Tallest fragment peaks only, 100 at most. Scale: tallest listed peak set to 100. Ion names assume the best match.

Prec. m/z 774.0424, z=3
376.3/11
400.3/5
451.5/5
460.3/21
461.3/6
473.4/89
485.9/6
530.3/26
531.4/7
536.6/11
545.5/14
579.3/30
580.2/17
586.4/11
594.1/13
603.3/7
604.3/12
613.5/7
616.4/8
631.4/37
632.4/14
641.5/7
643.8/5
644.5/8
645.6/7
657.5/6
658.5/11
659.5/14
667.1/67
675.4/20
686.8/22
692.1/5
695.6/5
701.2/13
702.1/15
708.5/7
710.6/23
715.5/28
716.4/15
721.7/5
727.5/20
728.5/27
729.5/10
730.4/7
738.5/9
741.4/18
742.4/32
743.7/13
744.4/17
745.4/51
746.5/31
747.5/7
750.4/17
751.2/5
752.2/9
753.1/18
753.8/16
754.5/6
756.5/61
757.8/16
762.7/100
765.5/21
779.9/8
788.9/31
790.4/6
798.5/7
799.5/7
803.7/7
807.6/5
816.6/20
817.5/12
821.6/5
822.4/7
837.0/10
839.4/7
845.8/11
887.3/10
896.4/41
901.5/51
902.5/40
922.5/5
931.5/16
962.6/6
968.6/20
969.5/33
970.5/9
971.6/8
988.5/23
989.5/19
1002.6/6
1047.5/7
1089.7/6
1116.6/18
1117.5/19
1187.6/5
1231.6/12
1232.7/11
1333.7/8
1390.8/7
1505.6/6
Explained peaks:
- y1, 376.3
- y3, 530.3
- y4, 631.4
- y5, 745.4
- y6, 816.6
- y7, 931.5
- y9, 1089.7
- y9^2, 545.5
- y12^2, 710.6
- b2, 460.3
- b5, 715.5
- b6, 901.5
- b8, 1116.6
- b9, 1231.6
- b12^2, 753.1
- b15^2, 896.4
- y4-H2O, 613.5
- y5-H2O, 727.5
- y6-H2O, 798.5
- y6-NH3, 799.5
- y11^2 or b10^2, 667.1
- y8 or b7, 988.5
- b2+i, 461.3
- y3+i, 531.4
- y4+i, 632.4
- b5+i, 716.4
- y5+i, 746.5
- y6+i, 817.5
- b9+i, 1232.7
Proposed peptide: [TMT6plex]-TEPSAWSQDTGDANTN[Ammonia-loss]GK[TMT6plex] (confidence 0.70)
Precursor neutral mass: 2319.105 Da

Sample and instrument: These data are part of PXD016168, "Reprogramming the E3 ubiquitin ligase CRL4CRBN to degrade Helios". Material from Homo sapiens was analysed. Conditions of this sample: run type: fraction series; strain: Jurkat; material: cells; health: T-cell acute lymphoblastic leukemia cell line; time: 4 hours; tmt channels: vehicle (DMSO) x3, ALV1 1 µM, ALV2 1 µM; fraction: 22. The protein sample was treated with trypsin for digestion. MS2 spectra: CID, acquired on Orbitrap Fusion Lumos. The fragment scans are low resolution (about ±0.5 m/z).